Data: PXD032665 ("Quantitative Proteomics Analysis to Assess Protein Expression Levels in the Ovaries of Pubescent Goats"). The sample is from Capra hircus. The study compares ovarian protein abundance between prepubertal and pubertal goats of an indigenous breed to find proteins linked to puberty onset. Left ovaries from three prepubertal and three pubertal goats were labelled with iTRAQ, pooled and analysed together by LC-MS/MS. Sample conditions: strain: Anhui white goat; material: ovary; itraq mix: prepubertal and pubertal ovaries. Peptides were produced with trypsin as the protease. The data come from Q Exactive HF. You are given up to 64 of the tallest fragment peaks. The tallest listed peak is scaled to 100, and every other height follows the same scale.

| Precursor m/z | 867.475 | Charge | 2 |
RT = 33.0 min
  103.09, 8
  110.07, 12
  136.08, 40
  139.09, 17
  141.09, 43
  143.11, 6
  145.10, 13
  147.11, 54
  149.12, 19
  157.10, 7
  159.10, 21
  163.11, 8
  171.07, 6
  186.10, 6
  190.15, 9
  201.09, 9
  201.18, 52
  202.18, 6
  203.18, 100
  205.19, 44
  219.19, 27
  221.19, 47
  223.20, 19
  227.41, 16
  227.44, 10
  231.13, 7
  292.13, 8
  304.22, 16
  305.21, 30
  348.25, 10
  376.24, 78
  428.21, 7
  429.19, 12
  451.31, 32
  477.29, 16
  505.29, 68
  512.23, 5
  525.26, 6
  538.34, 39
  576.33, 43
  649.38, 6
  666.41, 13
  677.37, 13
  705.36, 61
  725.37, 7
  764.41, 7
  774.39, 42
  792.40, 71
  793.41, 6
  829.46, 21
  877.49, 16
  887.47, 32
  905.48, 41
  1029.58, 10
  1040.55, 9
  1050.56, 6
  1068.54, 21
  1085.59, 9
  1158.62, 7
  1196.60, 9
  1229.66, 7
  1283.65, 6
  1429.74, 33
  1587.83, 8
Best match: (itraq8)-AEAESLYQSK(itraq8)
Confidence in the match: almost certain, 99%
Mods: an iTRAQ 8-plex tag on the N-terminus and an iTRAQ 8-plex tag on K10; Elemental formula: C62[13C]14H124N18[15N]2O25; Calculated monoisotopic mass: 1732.9457 Da; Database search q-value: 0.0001; Precursor neutral mass: 1732.935 Da
Assigned peaks: 451.31: y(1), 538.34: y(2), 666.41: y(3), 829.46: y(4), 1029.58: y(6), 1158.62: y(7), 1229.66: y(8), 376.24: b(1), 505.29: b(2), 576.33: b(3), 705.36: b(4), 792.40: b(5), 905.48: b(6), 1068.54: b(7), 1196.60: b(8), 1283.65: b(9), 649.38: y(3)-NH3, 774.39: b(5)-H2O, 887.47: b(6)-H2O, 348.25: a(1), 477.29: a(2), 877.49: a(6), 1040.55: a(7), 136.08: Imm-Y, 305.21: cleaved tag